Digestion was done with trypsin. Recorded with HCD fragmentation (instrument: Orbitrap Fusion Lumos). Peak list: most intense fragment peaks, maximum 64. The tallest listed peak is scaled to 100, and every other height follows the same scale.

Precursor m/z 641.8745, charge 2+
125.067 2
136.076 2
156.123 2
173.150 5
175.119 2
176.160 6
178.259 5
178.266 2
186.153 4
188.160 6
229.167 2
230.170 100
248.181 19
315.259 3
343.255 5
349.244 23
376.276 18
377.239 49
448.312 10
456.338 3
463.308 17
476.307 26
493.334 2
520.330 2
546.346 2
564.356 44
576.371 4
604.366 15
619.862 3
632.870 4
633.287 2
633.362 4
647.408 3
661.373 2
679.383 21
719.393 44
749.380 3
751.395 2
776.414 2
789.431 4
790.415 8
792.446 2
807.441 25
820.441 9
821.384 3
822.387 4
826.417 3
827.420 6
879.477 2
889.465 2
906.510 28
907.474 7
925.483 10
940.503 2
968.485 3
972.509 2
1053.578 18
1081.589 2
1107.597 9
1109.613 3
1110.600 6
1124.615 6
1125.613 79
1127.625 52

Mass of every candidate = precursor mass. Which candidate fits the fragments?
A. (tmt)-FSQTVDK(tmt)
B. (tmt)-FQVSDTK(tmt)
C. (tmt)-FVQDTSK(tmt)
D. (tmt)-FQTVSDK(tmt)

Option C: (tmt)-FVQDTSK(tmt). b and y ions matched to peaks: 5 for A, 6 for B, 12 for C and 5 for D.

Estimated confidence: 0.99
Identified fragments: tag ion = 230.170 | b1 = 377.239 | y3 = 564.356 | b4 = 719.393 | y6 = 906.510 | b2 = 476.307 | y5 = 807.441 | a1 = 349.244 | y4 = 679.383 | y1 = 376.276 | y2 = 463.308 | b3 = 604.366 | a2 = 448.312 | b5 = 820.441 | y5-NH3 = 790.415 | b6 = 907.474 | precursor-NH3(2+) = 633.362 | precursor-H2O(2+) = 632.870 | a3 = 576.371 | y5-H2O = 789.431 | a6 = 879.477 | a5 = 792.446 | y3-H2O = 546.346 | y4-H2O = 661.373 | b6-H2O = 889.465